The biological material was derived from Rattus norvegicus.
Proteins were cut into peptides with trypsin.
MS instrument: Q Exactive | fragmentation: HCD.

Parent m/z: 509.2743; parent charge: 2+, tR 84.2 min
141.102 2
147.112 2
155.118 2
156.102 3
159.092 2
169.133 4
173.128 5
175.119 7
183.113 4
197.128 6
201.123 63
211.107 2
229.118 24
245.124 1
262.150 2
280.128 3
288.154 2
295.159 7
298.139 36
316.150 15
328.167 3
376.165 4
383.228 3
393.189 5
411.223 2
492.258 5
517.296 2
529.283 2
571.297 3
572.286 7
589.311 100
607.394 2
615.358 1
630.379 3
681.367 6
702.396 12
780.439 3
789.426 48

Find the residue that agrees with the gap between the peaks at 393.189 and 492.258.
The residue matching the gap of 99.069 is valine (V), residue mass 99.068.

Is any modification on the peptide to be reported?
No, none to report.

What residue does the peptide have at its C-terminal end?
Arginine, symbol R.

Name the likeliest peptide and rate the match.
DLSLPVMSR
Est. probability: 0.99
Alternatives: nothing close

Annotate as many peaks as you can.
m/z 169.133: int(PV-CO)
m/z 175.119: y1
m/z 197.128: int(PV)
m/z 201.123: a2
m/z 211.107: b2-H2O
m/z 229.118: b2
m/z 245.124: y2-NH3
m/z 262.150: y2
m/z 288.154: a3
m/z 295.159: y5^2+
m/z 298.139: b3-H2O
m/z 316.150: b3
m/z 328.167: int(PVM)
m/z 376.165: y3-NH3
m/z 393.189: y3
m/z 411.223: b4-H2O
m/z 492.258: y4
m/z 571.297: y5-H2O
m/z 572.286: y5-NH3
m/z 589.311: y5
m/z 702.396: y6
m/z 789.426: y7

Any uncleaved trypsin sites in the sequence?
No.

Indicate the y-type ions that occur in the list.
y1, y2, y3, y4, y5, y6 and y7.

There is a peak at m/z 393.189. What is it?
m/z 393.189 is due to y3, that is, the last 3 residues (MSR), charge 1+.

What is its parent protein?
Paternally-expressed gene 3 protein (Peg3, A0A8I5Y6D0), residues 150 to 158.